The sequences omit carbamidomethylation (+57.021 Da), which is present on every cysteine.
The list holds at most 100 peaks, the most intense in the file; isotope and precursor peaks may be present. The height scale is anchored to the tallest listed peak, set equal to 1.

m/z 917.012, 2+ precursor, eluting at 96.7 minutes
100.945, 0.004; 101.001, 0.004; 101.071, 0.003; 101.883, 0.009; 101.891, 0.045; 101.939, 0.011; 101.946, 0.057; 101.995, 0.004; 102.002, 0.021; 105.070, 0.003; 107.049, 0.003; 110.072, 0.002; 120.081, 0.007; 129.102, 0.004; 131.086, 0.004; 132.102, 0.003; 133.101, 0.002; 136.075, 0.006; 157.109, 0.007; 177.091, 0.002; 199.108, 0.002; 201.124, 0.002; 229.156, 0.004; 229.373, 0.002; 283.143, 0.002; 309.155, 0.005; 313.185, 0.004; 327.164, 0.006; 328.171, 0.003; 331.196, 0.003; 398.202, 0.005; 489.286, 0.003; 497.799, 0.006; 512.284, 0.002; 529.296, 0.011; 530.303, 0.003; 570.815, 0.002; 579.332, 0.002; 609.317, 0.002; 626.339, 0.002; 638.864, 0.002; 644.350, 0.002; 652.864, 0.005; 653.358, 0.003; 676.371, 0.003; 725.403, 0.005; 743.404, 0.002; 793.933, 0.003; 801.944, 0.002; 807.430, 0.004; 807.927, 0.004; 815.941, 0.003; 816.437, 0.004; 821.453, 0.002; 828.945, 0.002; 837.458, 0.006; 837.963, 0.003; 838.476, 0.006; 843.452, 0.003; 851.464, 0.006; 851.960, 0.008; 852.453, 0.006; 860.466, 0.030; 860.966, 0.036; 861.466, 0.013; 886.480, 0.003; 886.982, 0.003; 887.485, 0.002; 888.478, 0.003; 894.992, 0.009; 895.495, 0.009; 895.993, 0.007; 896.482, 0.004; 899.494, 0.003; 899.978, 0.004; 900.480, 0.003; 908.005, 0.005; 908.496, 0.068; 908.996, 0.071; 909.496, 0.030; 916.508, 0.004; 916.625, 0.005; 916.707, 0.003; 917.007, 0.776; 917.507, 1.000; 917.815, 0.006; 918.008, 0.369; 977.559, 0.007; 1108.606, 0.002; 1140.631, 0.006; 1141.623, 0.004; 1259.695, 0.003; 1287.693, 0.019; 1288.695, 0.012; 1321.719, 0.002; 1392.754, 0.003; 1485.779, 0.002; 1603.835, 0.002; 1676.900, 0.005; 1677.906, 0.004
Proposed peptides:
* RGNLANVIRYFPTQAL [high]
Modified residues: none; Share of listed intensity explained: 87%; Cleavages seen: 12 of 15; Neutral mass: 1832.009 Da; Order not shown by the fragments: G2-L4, P12-T13
Matched peaks: 917.51 (p(2+) iso1) | 917.01 (p(2+)) | 918.01 (p(2+) iso2) | 909.00 (p-NH3(2+) iso1) | 908.50 (p-NH3(2+)) | 909.50 (p-NH3(2+) iso2) | 1287.69 (b(11)-NH3) | 1288.70 (b(11)-NH3 iso1) | 529.30 (y(5)) | 851.96 (b(15)(2+) iso1) | 977.56 (b(9)-NH3) | 120.08 (imm F) | 851.46 (b(15)(2+)) | 1140.63 (b(10)-NH3) | 327.16 (internal PTQ) | 838.48 (b(8)) | 136.08 (imm Y) | 497.80 (b(9)(2+)) | 908.01 (p-H2O(2+)) | 652.86 (b(11)(2+)) | 398.20 (internal PTQA) | 1676.90 (y(15)) | 725.40 (b(7)) | 309.16 (internal PTQ-H2O) | 816.44 (b(14)(2+) iso1) | 1677.91 (y(15) iso1) | 807.43 (b(14)-NH3(2+)) | 807.93 (b(14)-NH3(2+) iso1) | 313.19 (y(3)-H2O) | 815.94 (b(14)(2+)) | 530.30 (y(5) iso1) | 1392.75 (y(12)) | 132.10 (y(1)) | 676.37 (y(6)) | 331.20 (y(3)) | 489.29 (b(9)-NH3(2+)) | 101.07 (imm Q) | 570.82 (b(10)-NH3(2+)) | 579.33 (b(10)(2+)) | 1321.72 (y(11)) | 743.40 (b(13)-NH3(2+)) | 512.28 (b(5)) | 1108.61 (y(9)) | 821.45 (b(8)-NH3) | 609.32 (b(6)-NH3) | 1485.78 (b(13)-NH3) | 801.94 (y(14)-NH3(2+)) | 644.35 (b(11)-NH3(2+)) | 626.34 (b(6))

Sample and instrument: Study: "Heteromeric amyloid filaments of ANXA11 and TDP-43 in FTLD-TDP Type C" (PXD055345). Sample origin: Homo sapiens. The sample: material: prefrontal cortex, sarkosyl-insoluble filament extract; clinical group: FTLD-TDP type C; extract: sarkosyl-insoluble, chymotrypsin digest; fraction: 5. The proteins had been digested by chymotrypsin. Acquisition: HCD on Q Exactive Plus.